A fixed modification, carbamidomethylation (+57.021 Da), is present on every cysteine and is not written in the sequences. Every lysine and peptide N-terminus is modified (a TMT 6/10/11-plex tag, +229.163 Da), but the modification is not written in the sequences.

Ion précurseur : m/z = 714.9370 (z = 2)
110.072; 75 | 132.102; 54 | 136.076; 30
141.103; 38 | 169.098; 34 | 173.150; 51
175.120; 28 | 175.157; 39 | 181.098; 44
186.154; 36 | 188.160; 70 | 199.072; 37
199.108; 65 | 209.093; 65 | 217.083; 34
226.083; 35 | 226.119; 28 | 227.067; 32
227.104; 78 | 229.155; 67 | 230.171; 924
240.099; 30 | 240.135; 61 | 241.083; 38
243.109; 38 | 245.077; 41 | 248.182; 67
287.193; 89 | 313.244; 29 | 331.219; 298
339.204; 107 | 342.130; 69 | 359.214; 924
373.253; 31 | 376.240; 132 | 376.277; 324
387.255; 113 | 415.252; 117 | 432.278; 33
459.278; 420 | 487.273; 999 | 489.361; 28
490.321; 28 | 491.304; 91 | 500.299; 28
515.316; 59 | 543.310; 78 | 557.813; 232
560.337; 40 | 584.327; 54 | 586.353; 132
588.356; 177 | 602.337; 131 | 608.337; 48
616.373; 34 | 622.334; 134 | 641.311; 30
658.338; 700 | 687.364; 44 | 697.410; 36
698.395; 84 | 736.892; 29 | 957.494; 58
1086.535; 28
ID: ERAQ[+0.9840]QPLK
P(correct): 45%
Next best: ERAQQ[+0.9840]PLK (35%); ERAQQPLK isolated at M+1 (15%)
Protein's organism: Mus musculus
Peak annotations for the leading candidate: tag ion 230.17, a1+ 331.22, QPL internal 339.20, b1+ 359.21, y1+ 376.28, y2+ 489.36, b2+ 515.32, b3+ 586.35

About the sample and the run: The sample originates from Mus musculus. The sample: strain: C57BL/6J; material: pancreatic islets.